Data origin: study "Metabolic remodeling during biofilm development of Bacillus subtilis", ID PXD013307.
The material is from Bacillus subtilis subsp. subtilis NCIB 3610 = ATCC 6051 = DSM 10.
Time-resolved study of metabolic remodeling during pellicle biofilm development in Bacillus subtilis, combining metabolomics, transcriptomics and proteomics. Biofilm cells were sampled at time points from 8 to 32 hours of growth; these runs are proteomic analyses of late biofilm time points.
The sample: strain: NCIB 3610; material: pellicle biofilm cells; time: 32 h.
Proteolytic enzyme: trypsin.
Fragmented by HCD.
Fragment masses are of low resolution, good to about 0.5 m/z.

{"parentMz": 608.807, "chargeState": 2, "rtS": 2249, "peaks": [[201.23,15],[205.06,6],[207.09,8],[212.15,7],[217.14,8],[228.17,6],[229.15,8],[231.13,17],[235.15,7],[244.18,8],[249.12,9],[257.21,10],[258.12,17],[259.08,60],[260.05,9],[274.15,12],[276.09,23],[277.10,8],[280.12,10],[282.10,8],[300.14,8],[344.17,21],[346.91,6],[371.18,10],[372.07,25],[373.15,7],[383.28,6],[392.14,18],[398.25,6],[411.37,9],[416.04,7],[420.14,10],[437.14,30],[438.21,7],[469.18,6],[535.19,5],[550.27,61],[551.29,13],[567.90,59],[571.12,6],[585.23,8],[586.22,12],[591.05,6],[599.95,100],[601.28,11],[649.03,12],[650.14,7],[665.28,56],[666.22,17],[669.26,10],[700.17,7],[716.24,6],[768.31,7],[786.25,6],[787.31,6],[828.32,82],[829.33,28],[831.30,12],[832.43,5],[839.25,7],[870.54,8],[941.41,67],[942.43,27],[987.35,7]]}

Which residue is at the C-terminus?
Arginine (R).

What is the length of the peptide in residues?
Length: 9 residues.

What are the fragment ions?
274.15 y2 +VR | 437.14 y3 +Y | 550.27 y4 +I | 665.28 y5 +D | 828.32 y6 +Y | 941.41 y7 +I | 276.09 b2 +QM(+15.99) | 420.14 y3-17 | 258.12 b2-18 | 259.08 b2-17 | 371.18 b3-18 | 372.07 b3-17 | 535.19 b4-17 | 599.95 parent-18^2+ | 373.15 b3-17 isotope | 438.21 y3 isotope | 551.29 y4 isotope | 666.22 y5 isotope | 829.33 y6 isotope | 942.43 y7 isotope

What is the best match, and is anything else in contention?
QM(+15.99)IYDIYVR, very high

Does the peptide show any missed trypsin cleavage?
No site was missed.

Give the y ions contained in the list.
y2, y3, y4, y5, y6 and y7.